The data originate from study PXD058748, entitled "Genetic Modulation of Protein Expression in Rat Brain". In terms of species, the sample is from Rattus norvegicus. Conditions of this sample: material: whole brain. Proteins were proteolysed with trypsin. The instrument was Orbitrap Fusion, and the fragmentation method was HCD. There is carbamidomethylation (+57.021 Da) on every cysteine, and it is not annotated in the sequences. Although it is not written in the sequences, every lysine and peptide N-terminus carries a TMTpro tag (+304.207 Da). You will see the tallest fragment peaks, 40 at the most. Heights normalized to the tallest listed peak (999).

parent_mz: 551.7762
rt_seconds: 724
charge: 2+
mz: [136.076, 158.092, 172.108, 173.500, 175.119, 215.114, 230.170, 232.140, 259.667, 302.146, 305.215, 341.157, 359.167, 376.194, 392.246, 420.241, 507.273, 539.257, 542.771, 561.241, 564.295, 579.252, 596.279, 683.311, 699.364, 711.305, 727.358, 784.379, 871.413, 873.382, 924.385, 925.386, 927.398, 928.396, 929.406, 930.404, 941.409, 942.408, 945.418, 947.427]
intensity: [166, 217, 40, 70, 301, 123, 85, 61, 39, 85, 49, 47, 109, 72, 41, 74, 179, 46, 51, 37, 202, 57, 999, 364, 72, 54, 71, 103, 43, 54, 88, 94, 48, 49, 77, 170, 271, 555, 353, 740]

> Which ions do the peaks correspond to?
175.119 [y1 +R] | 232.140 [y2 +G] | 376.194 [y4 +GS] | 539.257 [y5 +Y] | 683.311 [y7 +GS] | 420.241 [b1 +D] | 564.295 [b3 +GS] | 727.358 [b4 +Y] | 784.379 [b5 +G] | 871.413 [b6 +S] | 158.092 [y1-NH3] | 215.114 [y2-NH3] | 302.146 [y3-NH3] | 359.167 [y4-NH3] | 392.246 [a1] | 699.364 [a4] | 542.771 [prec-H2O++] | 136.076 [immonium Y] | 305.215 [whole tag]

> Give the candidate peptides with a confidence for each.
DGSYGSGR, 95%

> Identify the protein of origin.
Serine and arginine rich splicing factor 4 (Srsf4, G3V798), residues 76 to 83.

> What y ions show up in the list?
y1, y2, y4, y5 and y7.